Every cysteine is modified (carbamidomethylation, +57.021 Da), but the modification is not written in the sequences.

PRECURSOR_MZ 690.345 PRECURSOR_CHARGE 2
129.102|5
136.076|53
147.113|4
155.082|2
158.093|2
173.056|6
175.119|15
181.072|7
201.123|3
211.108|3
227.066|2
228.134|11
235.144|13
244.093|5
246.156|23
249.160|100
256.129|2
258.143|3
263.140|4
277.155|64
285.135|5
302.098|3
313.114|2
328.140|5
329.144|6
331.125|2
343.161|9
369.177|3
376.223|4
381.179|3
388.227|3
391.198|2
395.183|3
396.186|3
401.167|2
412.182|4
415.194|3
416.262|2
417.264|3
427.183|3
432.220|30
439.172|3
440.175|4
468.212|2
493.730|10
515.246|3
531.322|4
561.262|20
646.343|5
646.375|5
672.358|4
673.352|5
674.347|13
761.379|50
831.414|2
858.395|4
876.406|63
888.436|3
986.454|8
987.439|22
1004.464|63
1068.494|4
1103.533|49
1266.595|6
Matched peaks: {"y1 +R": 175.119, "y2 +A": 246.156, "y4 +GE": 432.220, "y5 +E": 561.262, "y6 +L": 674.347, "y7 +S": 761.379, "y8 +D": 876.406, "y9 +Q": 1004.464, "y10 +V": 1103.533, "y11 +Y": 1266.595, "b2 +LY": 277.155, "b3 +V": 376.223, "y1-NH3": 158.093, "y4-NH3": 415.194, "y8-H2O": 858.395, "y9-H2O": 986.454, "y9-NH3": 987.439, "y9-H2O++": 493.730, "a2": 249.160, "int(SL)": 201.123, "int(VQ)": 228.134, "int(YV-CO)": 235.144, "int(QD)": 244.093, "int(YV)": 263.140, "int(QDS-H2O)": 313.114, "int(QDS)": 331.125, "int(VQD)": 343.161, "int(YVQ)": 391.198, "imm(Y)": 136.076}
Rank 1: LYVQDSLEGEAR
Certainty: high
Also possible: nothing close
PTMs: none | Chemical formula: C59H94N16O22 | Backbone bonds with an ion: 10 of 11 | Protein match: Prolyl endopeptidase (PREP, P48147) | Protein's organism: Homo sapiens | Residues the ladder does not order: G9-E10

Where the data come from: Derived from Homo sapiens. Precursors were fragmented using HCD.